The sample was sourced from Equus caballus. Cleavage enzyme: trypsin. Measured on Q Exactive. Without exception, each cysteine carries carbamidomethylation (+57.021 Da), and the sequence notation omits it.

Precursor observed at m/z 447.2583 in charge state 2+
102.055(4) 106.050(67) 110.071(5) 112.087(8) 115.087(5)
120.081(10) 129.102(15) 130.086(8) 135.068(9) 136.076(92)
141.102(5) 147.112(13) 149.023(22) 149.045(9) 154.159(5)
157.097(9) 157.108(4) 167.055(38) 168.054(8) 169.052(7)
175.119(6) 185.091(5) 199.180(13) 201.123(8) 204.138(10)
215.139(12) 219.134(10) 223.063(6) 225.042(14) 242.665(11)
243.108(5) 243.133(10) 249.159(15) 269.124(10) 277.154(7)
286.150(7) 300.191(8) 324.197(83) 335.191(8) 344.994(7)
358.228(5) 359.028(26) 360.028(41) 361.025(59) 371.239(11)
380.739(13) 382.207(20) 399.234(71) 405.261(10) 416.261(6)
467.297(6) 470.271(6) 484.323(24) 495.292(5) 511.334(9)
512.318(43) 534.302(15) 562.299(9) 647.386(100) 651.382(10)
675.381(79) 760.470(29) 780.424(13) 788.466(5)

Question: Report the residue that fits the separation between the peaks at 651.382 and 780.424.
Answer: Here the gap is 129.042, a match for glutamate (E) with its residue mass of 129.043.

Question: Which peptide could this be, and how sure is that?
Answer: LERLYLS, 0.99

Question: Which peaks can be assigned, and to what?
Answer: 647.386 is a5+, 136.076 is Imm-Y, 675.381 is b5+, 399.234 is b3+, 106.050 is y1+, 512.318 is b4+, 760.470 is a6+, 484.323 is a4+, 382.207 is b3-NH3+, 780.424 is y6+, 215.139 is a2+, 371.239 is a3+, 219.134 is y2+, 243.133 is b2+, 651.382 is y5+, 562.299 is internal-ERLY, 112.087 is Imm-R-NH3, 201.123 is y2-H2O+, 495.292 is b4-NH3+, 788.466 is b6+, 102.055 is Imm-E

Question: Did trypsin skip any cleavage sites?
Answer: 1 missed: after R3.

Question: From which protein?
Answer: Decorin (DCN, O46542), residues 132 to 138.